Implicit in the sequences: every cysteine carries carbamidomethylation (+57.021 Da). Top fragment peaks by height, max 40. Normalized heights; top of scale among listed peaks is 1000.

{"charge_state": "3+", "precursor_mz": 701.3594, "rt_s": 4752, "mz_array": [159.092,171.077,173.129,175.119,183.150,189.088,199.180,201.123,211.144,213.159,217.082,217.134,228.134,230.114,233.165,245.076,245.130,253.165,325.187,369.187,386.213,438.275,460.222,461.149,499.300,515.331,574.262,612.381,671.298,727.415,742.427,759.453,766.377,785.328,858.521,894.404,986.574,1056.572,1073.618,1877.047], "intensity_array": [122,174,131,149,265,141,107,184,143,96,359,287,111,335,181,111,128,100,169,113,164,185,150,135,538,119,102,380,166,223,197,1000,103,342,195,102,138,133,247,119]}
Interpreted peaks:
* 230.11 = y2
* 386.21 = y3
* 499.30 = y4
* 612.38 = y5
* 759.45 = y6
* 858.52 = y7
* 986.57 = y8
* 1073.62 = y9
* 217.08 = b2
* 461.15 = b4
* 671.30 = b6
* 785.33 = b7
* 369.19 = y3-NH3
* 742.43 = y6-NH3
* 1056.57 = y9-NH3
* 189.09 = a2
* 183.15 = int. PI-CO
* 211.14 = int. PI
* 217.13 = int. PF-CO
* 228.13 = int. IN
* 245.08 = int. DE
* 245.13 = int. PF
* 325.19 = int. PIN
* 460.22 = int. PFSQ
Likeliest peptide: TDEDPINPFSQVFILRPN (confident)
Calculated monoisotopic mass: 2101.0480 Da
Explained intensity: 73%
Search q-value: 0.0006
Termini: one end was not made by the enzyme
Order not shown by the fragments: T1-D2, E3-D4, P5-I6, P8-F9, P17-N18

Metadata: Digested with trypsin. MS2 fragmentation method: HCD.